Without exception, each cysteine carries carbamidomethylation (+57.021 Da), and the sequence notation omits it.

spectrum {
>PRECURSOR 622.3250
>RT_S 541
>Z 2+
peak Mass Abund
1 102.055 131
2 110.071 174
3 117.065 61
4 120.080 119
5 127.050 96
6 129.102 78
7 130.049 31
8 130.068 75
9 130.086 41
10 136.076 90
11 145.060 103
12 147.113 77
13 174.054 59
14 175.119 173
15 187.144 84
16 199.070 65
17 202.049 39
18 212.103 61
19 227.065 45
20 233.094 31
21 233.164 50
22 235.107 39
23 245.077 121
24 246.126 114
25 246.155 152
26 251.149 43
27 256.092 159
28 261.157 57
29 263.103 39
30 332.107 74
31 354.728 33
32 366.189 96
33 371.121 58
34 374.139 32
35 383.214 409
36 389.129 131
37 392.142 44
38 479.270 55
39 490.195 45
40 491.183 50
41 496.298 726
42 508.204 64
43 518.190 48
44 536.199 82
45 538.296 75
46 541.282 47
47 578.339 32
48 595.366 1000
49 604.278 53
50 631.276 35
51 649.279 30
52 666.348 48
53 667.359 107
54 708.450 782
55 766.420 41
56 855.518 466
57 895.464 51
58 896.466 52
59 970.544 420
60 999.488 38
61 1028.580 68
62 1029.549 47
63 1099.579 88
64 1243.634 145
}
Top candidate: GSEDFLVIHAR
Assignment confidence: near certain, 99%
Elemental formula: C55H86N16O17
Calculated monoisotopic mass: 1242.6357 Da
Precursor error: -0.2 ppm
Explained intensity: 80%
Backbone bonds with an ion: 9 of 10
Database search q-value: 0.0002
Measured neutral mass: 1242.635 Da
Interpreted peaks:
m/z 175.119: y1
m/z 246.155: y2
m/z 383.214: y3
m/z 496.298: y4
m/z 595.366: y5
m/z 708.450: y6
m/z 354.728: y6²⁺
m/z 855.518: y7
m/z 970.544: y8
m/z 1099.579: y9
m/z 145.060: b2
m/z 389.129: b4
m/z 536.199: b5
m/z 649.279: b6
m/z 366.189: y3-NH3
m/z 479.270: y4-NH3
m/z 578.339: y5-NH3
m/z 127.050: b2-H2O
m/z 256.092: b3-H2O
m/z 371.121: b4-H2O
m/z 518.190: b5-H2O
m/z 631.276: b6-H2O
m/z 117.065: a2
m/z 508.204: a5
m/z 1243.634: precursor
m/z 227.065: internal-ED-H2O
m/z 233.164: internal-FL-CO
m/z 235.107: internal-DF-CO
m/z 245.077: internal-ED
m/z 251.149: internal-IH
m/z 261.157: internal-FL
m/z 263.103: internal-DF
m/z 332.107: internal-SED
m/z 392.142: internal-EDF
m/z 102.055: Imm-E
m/z 110.071: Imm-H
m/z 120.080: Imm-F

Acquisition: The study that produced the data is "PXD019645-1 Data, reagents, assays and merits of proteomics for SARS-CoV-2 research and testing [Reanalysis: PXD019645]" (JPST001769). Proteins were cut into peptides with trypsin. MS used: Orbitrap Fusion Lumos.